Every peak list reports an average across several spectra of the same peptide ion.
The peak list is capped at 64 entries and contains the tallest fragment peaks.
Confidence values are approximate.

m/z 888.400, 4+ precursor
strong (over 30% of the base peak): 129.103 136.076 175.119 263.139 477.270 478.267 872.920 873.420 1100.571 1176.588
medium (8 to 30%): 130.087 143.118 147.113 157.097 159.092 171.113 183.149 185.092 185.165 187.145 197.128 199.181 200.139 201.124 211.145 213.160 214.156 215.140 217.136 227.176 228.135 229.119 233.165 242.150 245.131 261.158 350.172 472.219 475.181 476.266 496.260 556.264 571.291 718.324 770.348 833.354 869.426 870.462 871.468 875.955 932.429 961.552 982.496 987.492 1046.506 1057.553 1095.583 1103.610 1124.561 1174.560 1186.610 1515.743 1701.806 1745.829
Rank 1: LFNHLEN(+0.98)NQSQSN(+0.98)GGYPPYN(+0.98)VELVDENHYR 45%; or LFN(+0.98)HLENNQSQSN(+0.98)GGYPPYN(+0.98)VELVDENHYR 35%
The fragments leave the site open.
Matched peaks for the leading candidate: imm. Y = 136.076, y3^3 = 159.092, y1 = 175.119, a2 = 233.165, b2 = 261.158, b9^2 = 556.264, y5 = 718.324, y6 = 833.354, b7 = 869.426, y14^2 = 873.420, y7 = 932.429, y9 = 1174.560, y14 = 1745.829

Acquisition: Derived from Escherichia coli. The method of fragmentation was HCD.